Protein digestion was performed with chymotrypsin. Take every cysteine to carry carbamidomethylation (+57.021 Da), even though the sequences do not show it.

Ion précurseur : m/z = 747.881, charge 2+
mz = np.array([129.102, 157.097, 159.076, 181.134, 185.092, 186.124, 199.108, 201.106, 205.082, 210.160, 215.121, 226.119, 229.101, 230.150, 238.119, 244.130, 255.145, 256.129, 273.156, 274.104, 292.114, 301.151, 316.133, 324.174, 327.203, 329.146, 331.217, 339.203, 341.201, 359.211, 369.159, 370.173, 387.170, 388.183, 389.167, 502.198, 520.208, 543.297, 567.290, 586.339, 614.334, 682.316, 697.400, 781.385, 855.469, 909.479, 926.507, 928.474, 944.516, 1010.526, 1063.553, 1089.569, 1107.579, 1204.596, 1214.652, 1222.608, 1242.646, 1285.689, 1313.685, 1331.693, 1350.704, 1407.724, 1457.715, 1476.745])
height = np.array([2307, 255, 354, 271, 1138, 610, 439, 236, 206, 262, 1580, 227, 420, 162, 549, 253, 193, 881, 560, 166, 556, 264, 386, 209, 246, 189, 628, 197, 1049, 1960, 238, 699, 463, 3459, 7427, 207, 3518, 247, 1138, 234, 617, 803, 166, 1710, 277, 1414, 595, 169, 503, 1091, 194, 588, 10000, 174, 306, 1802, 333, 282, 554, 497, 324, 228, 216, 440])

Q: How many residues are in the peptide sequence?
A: Peptide length = 14 residues.

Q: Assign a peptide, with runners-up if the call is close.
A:
- SGKDPTKVDRSAAY: confident

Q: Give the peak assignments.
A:
internal SA	159.076
internal GK	186.124
internal PT	199.108
internal TK	230.150
internal KD	244.130
b(3)-H2O+	255.145
b(3)-NH3+	256.129
b(3)+	273.156
internal GKD	301.151
internal PTK	327.203
b(4)-H2O+	370.173
b(4)+	388.183
y(5)+	567.290
y(6)+	682.316
internal PTKVDR	697.400
y(7)+	781.385
y(8)+	909.479
b(9)+	928.474
y(9)+	1010.526
y(10)-H2O+	1089.569
y(10)+	1107.579
y(11)-H2O+	1204.596
a(12)+	1214.652
y(11)+	1222.608
b(12)+	1242.646
a(13)+	1285.689
b(13)+	1313.685
y(12)+	1350.704
y(13)+	1407.724

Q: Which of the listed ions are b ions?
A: b3, b4, b9, b12 and b13.

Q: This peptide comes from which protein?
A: Probable S-adenosylmethionine synthase 3 (sams-3, P50305), residues 271 to 284 (not unique: other genes encoding it, 3).

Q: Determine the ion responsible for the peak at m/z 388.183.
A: Ion b(4)+ is the peak at m/z 388.183: the first 4 residues (SGKD), charge 1+.